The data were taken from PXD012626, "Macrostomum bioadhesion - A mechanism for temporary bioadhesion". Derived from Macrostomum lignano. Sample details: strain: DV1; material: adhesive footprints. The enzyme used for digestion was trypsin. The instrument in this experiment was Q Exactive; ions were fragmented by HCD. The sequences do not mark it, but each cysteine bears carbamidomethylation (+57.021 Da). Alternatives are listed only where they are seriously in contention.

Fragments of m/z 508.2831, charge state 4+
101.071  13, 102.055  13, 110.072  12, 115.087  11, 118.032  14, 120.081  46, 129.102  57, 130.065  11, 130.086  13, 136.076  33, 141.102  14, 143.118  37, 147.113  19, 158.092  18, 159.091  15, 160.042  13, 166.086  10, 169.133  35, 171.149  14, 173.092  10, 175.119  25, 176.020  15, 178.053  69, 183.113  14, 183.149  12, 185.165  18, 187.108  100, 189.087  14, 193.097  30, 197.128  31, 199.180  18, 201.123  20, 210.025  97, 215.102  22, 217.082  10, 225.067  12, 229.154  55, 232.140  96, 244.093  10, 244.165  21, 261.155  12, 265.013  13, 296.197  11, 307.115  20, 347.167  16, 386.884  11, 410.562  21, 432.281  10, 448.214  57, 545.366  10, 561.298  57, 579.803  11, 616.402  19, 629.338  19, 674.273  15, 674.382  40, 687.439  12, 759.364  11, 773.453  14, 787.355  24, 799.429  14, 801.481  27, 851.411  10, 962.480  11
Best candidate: AN(deam)GHRPEAKPVVVLLTDGR, fairly high
Modified residues: deamidation on N2
Monoisotopic mass: 2029.1069 Da
Mass error: -1.8 ppm
Explained intensity: 26%
Cleavages seen: 10 of 18
Order taken from the database: A1-G3, H4-K9, P10-V11
Peak assignments: 175.119 is y(1), 232.140 is y(2), 347.167 is y(3), 448.214 is y(4), 561.298 is y(5), 674.382 is y(6), 773.453 is y(7), 244.093 is b(3), 962.480 is b(9), 579.803 is b(11)^2+, 629.338 is b(12)^2+, 158.092 is y(1)-NH3, 296.197 is internal PVV, 102.055 is immonium E, 110.072 is immonium H